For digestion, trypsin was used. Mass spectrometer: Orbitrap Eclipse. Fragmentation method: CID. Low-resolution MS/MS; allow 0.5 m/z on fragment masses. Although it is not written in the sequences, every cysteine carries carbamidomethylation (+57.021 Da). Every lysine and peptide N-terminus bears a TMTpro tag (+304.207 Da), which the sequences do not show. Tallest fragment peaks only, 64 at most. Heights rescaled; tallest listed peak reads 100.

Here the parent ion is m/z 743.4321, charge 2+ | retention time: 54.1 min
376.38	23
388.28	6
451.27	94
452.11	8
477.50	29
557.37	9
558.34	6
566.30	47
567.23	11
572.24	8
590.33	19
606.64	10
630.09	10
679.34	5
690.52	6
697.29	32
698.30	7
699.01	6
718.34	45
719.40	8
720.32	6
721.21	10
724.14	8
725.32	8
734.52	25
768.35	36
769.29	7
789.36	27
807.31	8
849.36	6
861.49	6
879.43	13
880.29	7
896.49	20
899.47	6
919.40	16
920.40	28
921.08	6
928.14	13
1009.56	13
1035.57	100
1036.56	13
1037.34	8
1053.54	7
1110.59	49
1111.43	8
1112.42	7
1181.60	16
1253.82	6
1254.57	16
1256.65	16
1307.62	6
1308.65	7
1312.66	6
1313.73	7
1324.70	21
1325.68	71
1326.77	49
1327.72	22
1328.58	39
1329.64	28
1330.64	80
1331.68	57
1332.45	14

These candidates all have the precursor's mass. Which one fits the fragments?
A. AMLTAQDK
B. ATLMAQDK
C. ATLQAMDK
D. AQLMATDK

It is C, ATLQAMDK.

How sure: 99%
Ion assignments: 451.27 y1+; 566.30 y2+; 697.29 y3+; 768.35 y4+; 896.49 y5+; 1009.56 y6+; 1110.59 y7+; 376.38 b1+; 477.50 b2+; 590.33 b3+; 718.34 b4+; 789.36 b5+; 920.40 b6+; 1035.57 b7+; 679.34 y3-H2O+; 879.43 y5-NH3+; 572.24 b3-H2O+; 734.52 p-H2O++; 452.11 y1+ 13C; 567.23 y2+ 13C; 698.30 y3+ 13C; 719.40 b4+ 13C; 769.29 y4+ 13C; 880.29 y5-NH3+ 13C; 1036.56 b7+ 13C; 1111.43 y7+ 13C